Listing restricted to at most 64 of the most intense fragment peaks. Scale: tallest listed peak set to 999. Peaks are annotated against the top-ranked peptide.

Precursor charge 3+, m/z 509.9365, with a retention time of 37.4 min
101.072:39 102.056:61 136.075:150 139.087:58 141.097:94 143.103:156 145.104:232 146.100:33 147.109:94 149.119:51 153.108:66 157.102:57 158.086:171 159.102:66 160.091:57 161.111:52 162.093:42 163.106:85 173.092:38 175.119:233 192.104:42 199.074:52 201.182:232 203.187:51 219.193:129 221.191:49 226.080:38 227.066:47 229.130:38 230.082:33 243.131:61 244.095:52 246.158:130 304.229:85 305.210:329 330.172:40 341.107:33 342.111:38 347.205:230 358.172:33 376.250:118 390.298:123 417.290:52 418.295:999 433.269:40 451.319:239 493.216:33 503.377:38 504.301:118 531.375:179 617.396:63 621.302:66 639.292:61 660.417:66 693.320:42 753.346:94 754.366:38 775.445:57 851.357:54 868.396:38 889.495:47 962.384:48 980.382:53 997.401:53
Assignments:
175.119	y1 +R
246.158	y2 +A
347.205	y3 +T
753.346	y6 +NEY
868.396	y7 +D
418.295	b1 +(itraq8)-L
531.375	b2 +I
660.417	b3 +E
775.445	b4 +D
889.495	b5 +N
229.130	y2-NH3
330.172	y3-NH3
621.302	y5-H2O
851.357	y7-NH3
980.382	y8-NH3
390.298	a1
503.377	a2
173.092	int. TA
226.080	int. NE-H2O
243.131	int. IE
244.095	int. NE
102.056	imm. E
136.075	imm. Y
305.210	tag ion
Peptide matches:
1. (itraq8)-LIEDNEYTAR	firm
Molecular formula: C59[13C]7H106N17[15N]O23 | Monoisotopic mass: 1526.7883 Da | Mass error: -0.4 ppm | Backbone bonds with an ion: 8 of 9 | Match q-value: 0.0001 | Observed mass: 1526.788 Da

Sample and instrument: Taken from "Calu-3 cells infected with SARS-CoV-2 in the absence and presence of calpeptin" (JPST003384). organism=Homo sapiens. Conditions of this sample: strain: Calu-3; material: cells. Proteolytic enzyme: trypsin. Instrument used: TripleTOF 5600.